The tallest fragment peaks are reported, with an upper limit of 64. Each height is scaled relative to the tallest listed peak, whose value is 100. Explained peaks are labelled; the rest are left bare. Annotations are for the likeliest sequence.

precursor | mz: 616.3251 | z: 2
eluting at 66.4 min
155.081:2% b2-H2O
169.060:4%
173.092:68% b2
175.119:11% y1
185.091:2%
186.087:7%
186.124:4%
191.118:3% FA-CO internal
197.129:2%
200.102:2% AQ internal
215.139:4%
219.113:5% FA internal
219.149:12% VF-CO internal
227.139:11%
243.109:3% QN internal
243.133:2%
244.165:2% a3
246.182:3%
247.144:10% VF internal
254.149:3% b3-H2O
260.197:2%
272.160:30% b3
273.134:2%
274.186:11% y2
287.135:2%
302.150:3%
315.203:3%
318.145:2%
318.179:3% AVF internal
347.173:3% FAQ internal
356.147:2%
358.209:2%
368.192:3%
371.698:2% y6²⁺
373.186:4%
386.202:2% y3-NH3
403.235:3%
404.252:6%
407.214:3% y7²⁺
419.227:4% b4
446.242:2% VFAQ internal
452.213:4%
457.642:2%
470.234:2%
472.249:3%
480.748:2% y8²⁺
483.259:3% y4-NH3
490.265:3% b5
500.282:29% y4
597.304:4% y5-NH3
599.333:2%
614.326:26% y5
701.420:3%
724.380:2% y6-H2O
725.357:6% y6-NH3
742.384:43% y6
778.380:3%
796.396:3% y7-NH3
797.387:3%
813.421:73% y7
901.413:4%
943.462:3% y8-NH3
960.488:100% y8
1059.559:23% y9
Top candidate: TAVFAQNPEVR (0.99)
Modified residues: none
Monoisotopic mass: 1230.6357 Da
Intensity explained: 83%
Protein's organism: Aquifex aeolicus
Neutral mass: 1230.636 Da
Termini: one end was not made by the enzyme

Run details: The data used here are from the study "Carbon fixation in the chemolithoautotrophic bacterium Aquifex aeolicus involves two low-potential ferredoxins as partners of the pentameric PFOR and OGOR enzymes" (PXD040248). The analysed material came from Aquifex aeolicus. Sample details: strain: VF5; material: cells; medium: SME mineral medium with thiosulfate under H2/CO2; time: late exponential phase; extract: total protein extract (5% SDS), S-Trap digestion. The digestion used trypsin. Measured on Q Exactive (HCD).